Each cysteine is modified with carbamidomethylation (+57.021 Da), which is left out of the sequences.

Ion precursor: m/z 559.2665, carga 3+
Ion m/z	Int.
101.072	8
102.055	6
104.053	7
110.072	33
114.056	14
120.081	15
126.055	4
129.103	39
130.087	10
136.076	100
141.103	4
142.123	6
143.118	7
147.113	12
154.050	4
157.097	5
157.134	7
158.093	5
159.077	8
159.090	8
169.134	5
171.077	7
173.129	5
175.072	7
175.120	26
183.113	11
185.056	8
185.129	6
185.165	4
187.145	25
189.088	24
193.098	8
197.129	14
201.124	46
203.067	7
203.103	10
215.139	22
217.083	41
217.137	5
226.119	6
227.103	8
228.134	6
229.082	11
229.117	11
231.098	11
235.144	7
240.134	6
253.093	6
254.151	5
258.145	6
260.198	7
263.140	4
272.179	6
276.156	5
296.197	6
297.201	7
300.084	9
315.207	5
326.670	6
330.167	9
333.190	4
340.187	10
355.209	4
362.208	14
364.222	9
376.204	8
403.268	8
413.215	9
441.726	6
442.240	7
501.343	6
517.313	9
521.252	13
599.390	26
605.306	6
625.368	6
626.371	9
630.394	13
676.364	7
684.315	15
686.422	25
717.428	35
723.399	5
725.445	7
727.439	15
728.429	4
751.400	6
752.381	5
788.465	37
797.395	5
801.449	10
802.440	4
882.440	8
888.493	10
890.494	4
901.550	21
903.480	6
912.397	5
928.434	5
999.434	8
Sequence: ITELGYSCFYSHAK
Assignment confidence: high, 99%
Calculated mass: 1674.7712 Da; Mass error: +3.9 ppm; Share of listed intensity explained: 31%; Source protein: ATP-dependent RNA helicase dhh1 (drh-10, Q7S5D9); Residues: 302-315; Protein's organism: Neurospora crassa; Precursor neutral mass: 1674.778 Da
What each peak is:
imm Y: 136.076
y_2-NH3: 201.124
y_1-H2O: 129.103
imm H: 110.072
a_2: 187.145
b_2: 215.139
imm F: 120.081
b_2-H2O: 197.129
y_1: 147.113
y_1-NH3: 130.087
y_8: 999.434
y_4: 442.240
imm E: 102.055
y_5: 605.306
y_7: 912.397
y_6: 752.381
y_3: 355.209

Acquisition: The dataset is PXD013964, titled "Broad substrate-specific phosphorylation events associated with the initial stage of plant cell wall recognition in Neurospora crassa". The specimen is from Neurospora crassa. Sample conditions: strain: FGSC 2489; genotype: wild type; medium: Vogel's salts, pre-grown on 2% sucrose; treatment: cellobiose; dose: 0.5%; time: 2 minute. The proteins underwent trypsin digestion. Mass spectrometer: Q Exactive.